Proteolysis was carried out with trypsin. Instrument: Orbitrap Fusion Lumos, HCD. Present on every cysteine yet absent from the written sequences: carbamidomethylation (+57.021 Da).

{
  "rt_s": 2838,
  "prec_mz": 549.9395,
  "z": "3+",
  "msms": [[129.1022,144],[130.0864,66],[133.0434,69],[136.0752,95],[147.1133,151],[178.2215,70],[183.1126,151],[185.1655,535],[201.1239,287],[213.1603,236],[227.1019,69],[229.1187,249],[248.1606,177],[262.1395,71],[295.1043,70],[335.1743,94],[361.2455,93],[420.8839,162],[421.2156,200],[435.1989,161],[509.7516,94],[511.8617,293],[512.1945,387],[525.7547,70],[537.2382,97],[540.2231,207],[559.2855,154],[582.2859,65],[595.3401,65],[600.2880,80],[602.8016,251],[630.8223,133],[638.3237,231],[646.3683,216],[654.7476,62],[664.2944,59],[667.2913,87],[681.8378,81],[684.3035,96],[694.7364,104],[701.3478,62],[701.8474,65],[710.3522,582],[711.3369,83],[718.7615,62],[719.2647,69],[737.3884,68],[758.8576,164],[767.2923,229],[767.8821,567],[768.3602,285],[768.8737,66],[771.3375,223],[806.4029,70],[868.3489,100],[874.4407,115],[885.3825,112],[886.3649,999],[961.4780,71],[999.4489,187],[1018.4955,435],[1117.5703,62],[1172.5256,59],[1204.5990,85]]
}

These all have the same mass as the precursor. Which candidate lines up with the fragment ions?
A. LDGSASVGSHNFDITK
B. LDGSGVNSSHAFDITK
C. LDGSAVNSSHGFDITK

The answer is A. How many b and y ions match? 17 for A, 8 for B and 10 for C.

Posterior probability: 99%
Interpreted peaks:
- y1-H2O, 129.1022
- y1-NH3, 130.0864
- y1, 147.1133
- a2, 201.1239
- b2, 229.1187
- y2, 248.1606
- y3, 361.2455
- y9++, 509.7516
- y10++, 559.2855
- y11++, 602.8016
- y12++, 638.3237
- y13++, 681.8378
- y14-H2O++, 701.3478
- y14-H2O++ isotope, 701.8474
- y14++, 710.3522
- y6, 737.3884
- y15-H2O++, 758.8576
- y7, 874.4407
- y8, 961.4780
- y9, 1018.4955
- y10, 1117.5703
- b12, 1172.5256
- y11, 1204.5990